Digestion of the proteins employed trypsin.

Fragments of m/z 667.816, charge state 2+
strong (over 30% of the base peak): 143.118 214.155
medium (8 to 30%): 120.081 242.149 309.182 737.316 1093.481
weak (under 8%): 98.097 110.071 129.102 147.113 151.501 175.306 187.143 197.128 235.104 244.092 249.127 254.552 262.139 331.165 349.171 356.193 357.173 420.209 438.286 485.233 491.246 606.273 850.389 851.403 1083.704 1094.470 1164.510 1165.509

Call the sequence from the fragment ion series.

Precursor neutral mass is 1333.617 Da (m/z 667.816, charge state 2+).

y ions read from the C-terminal end; the starting point is water plus a proton (19.018):
y1 147.113: +128.095 = K
y2 262.139: +115.026 = D
y3 349.171: +87.032 = S
y4 420.209: +71.038 = A
y5 491.246: +71.037 = A
y6 606.273: +115.027 = D
y7 737.316: +131.043 = M
y8 850.389: +113.073 = L/I
y10 1093.481: +243.092 = a gap consistent with D + Q, or E + N, or G + W
y11 1164.510: +71.029 = A
Remainder from the last y ion to MH+: 170.11 = L/I with the terminal +57.02

b-ion series, N-terminus onward, starting at 1.007 (a proton):
b2 242.149: +241.142 = a gap consistent with L/I + Q
b3 356.193: +114.044 = N
b4 485.233: +129.040 = E

Assigned peptide (cam)-LANELMDAASDK, theoretical mass 1333.618 Da. The mass differences alone cannot distinguish L from I.

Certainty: probable
Peak identities: 129.10 y1-H2O, 143.12 a1, 147.11 y1, 214.16 a2, 242.15 b2, 244.09 int. NE, 262.14 y2, 331.17 y3-H2O, 349.17 y3, 356.19 b3, 357.17 int. NEL, 420.21 y4, 485.23 b4, 491.25 y5, 606.27 y6, 737.32 y7, 850.39 y8, 1093.48 y10, 1164.51 y11, 1165.51 y11 iso1